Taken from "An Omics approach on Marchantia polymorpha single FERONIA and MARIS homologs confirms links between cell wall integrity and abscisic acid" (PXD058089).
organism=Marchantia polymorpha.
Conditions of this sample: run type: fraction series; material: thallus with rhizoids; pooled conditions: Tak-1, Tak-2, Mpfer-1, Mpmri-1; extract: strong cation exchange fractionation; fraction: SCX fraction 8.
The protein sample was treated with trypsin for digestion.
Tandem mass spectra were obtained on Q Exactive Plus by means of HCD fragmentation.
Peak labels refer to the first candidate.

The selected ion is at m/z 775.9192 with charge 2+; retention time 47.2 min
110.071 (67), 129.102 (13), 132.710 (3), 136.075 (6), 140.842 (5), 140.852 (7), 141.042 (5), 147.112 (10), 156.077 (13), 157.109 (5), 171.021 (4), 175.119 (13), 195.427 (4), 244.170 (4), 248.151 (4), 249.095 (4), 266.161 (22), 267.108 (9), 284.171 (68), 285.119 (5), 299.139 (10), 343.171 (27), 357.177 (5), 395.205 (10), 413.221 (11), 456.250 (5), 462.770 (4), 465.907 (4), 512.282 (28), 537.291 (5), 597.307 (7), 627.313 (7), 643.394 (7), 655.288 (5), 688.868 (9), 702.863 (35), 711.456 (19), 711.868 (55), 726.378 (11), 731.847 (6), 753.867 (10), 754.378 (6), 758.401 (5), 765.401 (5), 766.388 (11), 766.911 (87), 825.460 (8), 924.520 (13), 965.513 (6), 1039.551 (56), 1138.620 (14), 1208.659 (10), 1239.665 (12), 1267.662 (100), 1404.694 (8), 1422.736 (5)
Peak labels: 1267.662 = b12, 766.911 = p-18^2, 284.171 = y2, 110.071 = immonium H, 1039.551 = b10, 702.863 = b13^2, 512.282 = y4, 343.171 = b3, 266.161 = y2-18, 1138.620 = b11, 924.520 = b9, 129.102 = y1-18, 1239.665 = a12, 1208.659 = y11, 395.205 = y3-18, 147.112 = y1, 267.108 = int. EH, 688.868 = y13-18^2, 825.460 = b8, 627.313 = y5, 456.250 = b4, 462.770 = b9^2, 249.095 = int. EH-18
Ranking:
- RADIVNGVVDVEHK, 0.99
Modifications: none
Precursor mass error: +1.7 ppm
Bonds covered: 8 of 13
Neutral mass: 1549.824 Da
Stretches of unproven order: R1-D3, V5-V8